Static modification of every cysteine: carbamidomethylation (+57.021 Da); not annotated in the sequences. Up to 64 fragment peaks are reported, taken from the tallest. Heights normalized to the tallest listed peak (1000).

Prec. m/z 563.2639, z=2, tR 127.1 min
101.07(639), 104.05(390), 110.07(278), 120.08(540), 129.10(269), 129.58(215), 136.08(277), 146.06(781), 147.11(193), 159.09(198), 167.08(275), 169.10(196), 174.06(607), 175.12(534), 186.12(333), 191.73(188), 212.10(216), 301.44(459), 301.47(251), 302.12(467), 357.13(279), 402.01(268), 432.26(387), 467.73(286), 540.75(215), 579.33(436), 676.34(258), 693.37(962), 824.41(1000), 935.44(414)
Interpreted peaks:
175.12: y1 +R
432.26: y4 +SGL
579.33: y5 +F
693.37: y6 +N
824.41: y7 +M
174.06: b1 +(+42.01)-M
302.12: b2 +Q
676.34: y6-NH3
935.44: y8-NH3
467.73: y8-H2O^2+
146.06: a1
101.07: Imm-Q
104.05: Imm-M
120.08: Imm-F
Candidate: (+42.01)-MQMNFSGLR
Confidence: 99%
Modifications: acetylation on the N-terminus; Elemental formula: C47H76N14O14S2; Calculated mass: 1124.5107 Da; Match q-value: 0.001; Observed mass: 1124.513 Da

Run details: Sample organism: Sus scrofa domesticus. Proteins were digested with trypsin. Setup: Q Exactive HF, HCD.